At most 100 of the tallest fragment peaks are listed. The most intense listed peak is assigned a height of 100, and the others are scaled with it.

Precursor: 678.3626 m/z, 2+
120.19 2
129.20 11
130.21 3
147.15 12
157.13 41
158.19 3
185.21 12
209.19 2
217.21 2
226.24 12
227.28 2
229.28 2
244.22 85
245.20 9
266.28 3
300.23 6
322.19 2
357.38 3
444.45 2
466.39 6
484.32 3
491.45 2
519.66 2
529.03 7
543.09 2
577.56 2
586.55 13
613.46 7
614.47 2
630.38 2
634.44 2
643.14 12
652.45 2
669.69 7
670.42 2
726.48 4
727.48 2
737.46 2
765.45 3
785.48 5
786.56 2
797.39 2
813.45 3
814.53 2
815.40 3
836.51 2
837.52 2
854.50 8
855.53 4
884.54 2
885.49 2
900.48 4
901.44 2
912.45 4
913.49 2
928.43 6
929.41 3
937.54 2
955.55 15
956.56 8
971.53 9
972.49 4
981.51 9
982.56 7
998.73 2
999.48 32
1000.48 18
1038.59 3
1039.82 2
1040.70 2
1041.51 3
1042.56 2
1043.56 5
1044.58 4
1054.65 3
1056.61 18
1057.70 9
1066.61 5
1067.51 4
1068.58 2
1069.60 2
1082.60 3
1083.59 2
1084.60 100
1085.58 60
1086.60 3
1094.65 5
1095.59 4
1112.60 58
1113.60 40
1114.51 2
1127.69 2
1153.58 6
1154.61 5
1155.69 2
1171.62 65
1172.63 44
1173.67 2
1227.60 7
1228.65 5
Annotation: nothing assigned
Peptide call: no confident match
Precursor neutral mass: 1354.711 Da

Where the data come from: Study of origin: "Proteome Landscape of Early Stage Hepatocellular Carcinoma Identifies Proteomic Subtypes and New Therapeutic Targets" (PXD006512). Taxon: Homo sapiens. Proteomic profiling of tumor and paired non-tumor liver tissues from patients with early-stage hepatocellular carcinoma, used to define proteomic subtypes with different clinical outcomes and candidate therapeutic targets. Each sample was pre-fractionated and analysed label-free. enzyme=trypsin. Instrument and fragmentation method: Orbitrap Fusion, HCD. The fragment scans are low resolution (about ±0.5 m/z).